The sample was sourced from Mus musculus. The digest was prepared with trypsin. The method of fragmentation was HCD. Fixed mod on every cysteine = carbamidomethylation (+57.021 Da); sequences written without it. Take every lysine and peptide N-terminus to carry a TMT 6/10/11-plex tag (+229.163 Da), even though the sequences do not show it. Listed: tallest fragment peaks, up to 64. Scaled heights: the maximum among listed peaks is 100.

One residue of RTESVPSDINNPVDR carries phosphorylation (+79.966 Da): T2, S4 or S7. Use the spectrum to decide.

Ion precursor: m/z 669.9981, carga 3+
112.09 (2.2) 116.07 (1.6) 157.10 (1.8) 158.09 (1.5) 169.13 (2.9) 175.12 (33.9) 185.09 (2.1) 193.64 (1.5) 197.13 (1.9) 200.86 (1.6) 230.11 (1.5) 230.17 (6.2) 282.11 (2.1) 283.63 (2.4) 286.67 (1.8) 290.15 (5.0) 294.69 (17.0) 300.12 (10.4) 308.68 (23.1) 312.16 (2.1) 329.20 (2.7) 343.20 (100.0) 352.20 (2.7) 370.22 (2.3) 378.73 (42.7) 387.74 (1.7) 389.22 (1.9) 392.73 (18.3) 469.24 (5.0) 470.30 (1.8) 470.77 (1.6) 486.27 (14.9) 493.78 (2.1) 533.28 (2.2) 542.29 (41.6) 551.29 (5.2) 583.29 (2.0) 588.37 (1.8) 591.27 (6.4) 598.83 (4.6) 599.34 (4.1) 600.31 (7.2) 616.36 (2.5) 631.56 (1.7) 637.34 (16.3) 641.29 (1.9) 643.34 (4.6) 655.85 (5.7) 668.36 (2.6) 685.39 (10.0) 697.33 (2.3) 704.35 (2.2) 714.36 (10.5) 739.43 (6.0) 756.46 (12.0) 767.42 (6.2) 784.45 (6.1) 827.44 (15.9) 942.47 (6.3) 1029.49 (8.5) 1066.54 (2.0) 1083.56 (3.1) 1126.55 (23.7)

Modification at S4 explains b3++ at 308.68 and b3 at 616.36; modification at T2 does not. A fit to y9 at 1029.49 and y10 at 1126.55 is obtained with S4 and not with S7. The modification is assigned to S4: RTES(ph)VPSDINNPVDR.

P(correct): 0.99
Peak identities: 343.20 b4-H3PO4++ | 542.29 b8-H3PO4++ | 175.12 y1 | 1126.55 y10 | 308.68 b3++ | 392.73 b5-H3PO4++ | 637.34 parent-H3PO4+++ | 827.44 y7 | 486.27 y4 | 714.36 y6 | 300.12 internal PSD | 685.39 b4-H3PO4 | 1029.49 y9 | 600.31 y5 | 591.27 b8++ | 942.47 y8 | 784.45 b5-H3PO4 | 655.85 b10-H3PO4++ | 469.24 y4-NH3 | 290.15 y2 | 598.83 b9-H3PO4++ | 599.34 b3-NH3 | 1083.56 b8-H3PO4 | 169.13 internal VP-CO | 616.36 b3 | 697.33 y6-NH3 | 112.09 R-NH3 immonium | 312.16 internal PVD | 282.11 internal PSD-H2O | 185.09 internal PS | 583.29 y5-NH3 | 641.29 internal PSDINN | 197.13 internal VP | 389.22 y3 | 470.30 b2-NH3 | 588.37 a3 | 157.10 internal PS-CO | 158.09 y1-NH3 | 193.64 b1++